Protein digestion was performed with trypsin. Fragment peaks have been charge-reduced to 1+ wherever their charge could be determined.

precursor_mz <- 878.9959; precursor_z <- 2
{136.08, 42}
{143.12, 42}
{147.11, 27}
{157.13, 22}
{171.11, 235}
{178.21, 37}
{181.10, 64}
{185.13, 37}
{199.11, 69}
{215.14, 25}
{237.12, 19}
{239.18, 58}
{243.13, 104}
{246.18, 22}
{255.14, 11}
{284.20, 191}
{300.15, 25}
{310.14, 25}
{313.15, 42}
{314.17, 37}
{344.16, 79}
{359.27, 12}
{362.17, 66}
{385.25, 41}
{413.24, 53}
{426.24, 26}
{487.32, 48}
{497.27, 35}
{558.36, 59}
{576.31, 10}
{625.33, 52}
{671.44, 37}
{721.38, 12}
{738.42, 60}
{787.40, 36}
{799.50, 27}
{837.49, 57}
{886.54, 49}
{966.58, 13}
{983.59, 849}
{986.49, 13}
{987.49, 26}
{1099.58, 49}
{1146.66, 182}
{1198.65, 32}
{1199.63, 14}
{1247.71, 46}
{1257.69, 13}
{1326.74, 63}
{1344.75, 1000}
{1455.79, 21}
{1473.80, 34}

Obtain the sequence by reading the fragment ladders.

The precursor is at m/z 878.9959, its charge is 2+, and its neutral mass is 1755.977 Da.

The y series is read from the C-terminus and starts from water plus a proton (19.018):
y1 147.11: +128.09 = K
y2 246.18: +99.07 = V
y3 359.27: +113.09 = L/I
y4 487.32: +128.05 = Q
y5 558.36: +71.04 = A
y6 671.44: +113.08 = L/I
y7 799.50: +128.06 = Q
y8 886.54: +87.04 = S
y9 983.59: +97.05 = P
y10 1146.66: +163.07 = Y
y12 1344.75: +198.09 = possibly P + T
y13 1473.80: +129.05 = E
MH+ - last y ion: 283.18 = a gap of unknown composition

In the b series, reading runs from the N-terminus and begins at a proton (1.007):
b2 171.11: +170.10 = possibly A + V, or G + L/I
b3 284.20: +113.09 = L/I
b4 413.24: +129.04 = E
b(n) 1199.63: +786.39 = a gap of unknown composition

That gives (170.10 Da)LE(198.09 Da)YPSQLAQLVK; these steps do not settle the rest. Leu and Ile weigh the same, so both are written L.

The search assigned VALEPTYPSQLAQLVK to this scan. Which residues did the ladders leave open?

170.10 Da is VA, whose residues add up to 170.106.
198.09 Da is PT, whose residues add up to 198.100.
Its calculated mass is 1755.977 Da, and the precursor gives 1755.977.

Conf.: high
Interpreted peaks:
mz,ion
1344.75,y(12)
983.59,y(9)
171.11,b(2)
284.20,b(3)
1146.66,y(10)
243.13,int(LE)
344.16,int(PTY-H2O)
199.11,int(PT)
362.17,int(PTY)
181.10,int(PT-H2O)
1326.74,y(12)-H2O
558.36,y(5)
413.24,b(4)
625.33,int(PSQLAQ)
886.54,y(8)
487.32,y(4)
313.15,int(PSQ)
143.12,a(2)
136.08,immonium Y
385.25,a(4)
314.17,int(ALE)
185.13,int(AL)
671.44,y(6)
497.27,int(PSQLA)
1473.80,y(13)
147.11,y(1)
799.50,y(7)
426.24,int(PSQL)
215.14,int(LE-CO)
157.13,int(AL-CO)
246.18,y(2)
1455.79,y(13)-H2O
1199.63,b(11)
359.27,y(3)